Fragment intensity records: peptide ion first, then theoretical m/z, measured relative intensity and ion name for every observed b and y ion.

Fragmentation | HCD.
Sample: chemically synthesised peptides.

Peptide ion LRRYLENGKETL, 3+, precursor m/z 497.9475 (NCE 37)
132.102 22 y1
213.650 5 b3++
233.150 21 y2
270.192 2 b2
295.182 3 b4++
416.245 14 b6++
473.267 12 b7++
501.778 34 b8++
565.825 100 b9++
630.346 34 b10++
680.870 5 b11++
689.875 20 y11++
831.484 2 b6
1002.548 5 b8

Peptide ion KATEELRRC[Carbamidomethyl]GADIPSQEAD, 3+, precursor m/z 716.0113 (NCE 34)
134.045 22 y1
200.139 1 b2
205.082 19 y2
334.124 1 y3
430.230 1 b4
462.183 1 y4
559.272 1 b5
601.309 1 b10++
636.828 2 b11++
646.268 2 y6
694.341 100 b12++
750.883 22 b13++
759.352 1 y7
794.381 1 y14++
799.409 2 b14++
842.925 16 b15++
906.955 19 b16++
971.476 15 b17++
973.947 1 y17++
1009.466 2 y18++

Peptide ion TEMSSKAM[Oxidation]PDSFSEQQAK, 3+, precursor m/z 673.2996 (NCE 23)
147.113 1 y1
231.098 47 b2
362.138 5 b3
419.209 1 y7++
441.688 4 b8++
449.170 2 b4
547.728 2 b10++
568.765 16 y10++
591.244 4 b11++
603.310 2 y5
664.297 7 b6
664.779 19 b12++
690.342 9 y6
741.848 2 y13++
785.364 9 y14++
828.880 28 y15++
837.410 2 y7
882.370 6 b8
894.401 100 y16++
924.442 7 y8
958.922 1 y17++
1136.522 8 y10

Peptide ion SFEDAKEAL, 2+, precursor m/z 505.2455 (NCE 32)
132.102 44 y1
203.139 10 y2
235.108 95 b2
332.182 5 y3
364.150 7 b3
460.277 36 y4
461.729 9 y8++
479.177 6 b4
531.314 50 y5
550.214 7 b5
646.341 66 y6
775.383 100 y7
807.352 21 b7
878.389 14 b8

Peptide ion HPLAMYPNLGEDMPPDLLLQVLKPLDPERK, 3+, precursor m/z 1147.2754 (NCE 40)
147.113 4 y1
235.119 27 b2
303.214 7 y2
348.203 4 b3
419.240 5 b4
529.309 100 y4
550.281 6 b5
644.336 3 y5
713.344 14 b6
854.473 27 y7
924.440 5 b8
982.568 7 y8
986.086 3 y17++
1037.524 3 b9
1095.652 8 y9
1194.720 5 y10
1338.615 5 b12
1469.655 11 b13

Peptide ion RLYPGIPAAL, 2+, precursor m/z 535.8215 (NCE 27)
132.102 8 y1
203.139 14 y2
270.192 1 b2
274.176 2 y3
294.169 1 b5++
350.711 4 b6++
371.229 51 y4
399.237 18 b7++
433.256 5 b3
434.756 8 b8++
470.274 3 b9++
484.313 1 y5
530.309 1 b4
587.330 7 b5
638.387 3 y7
700.414 100 b6
801.451 1 y8
868.504 20 b8
939.541 11 b9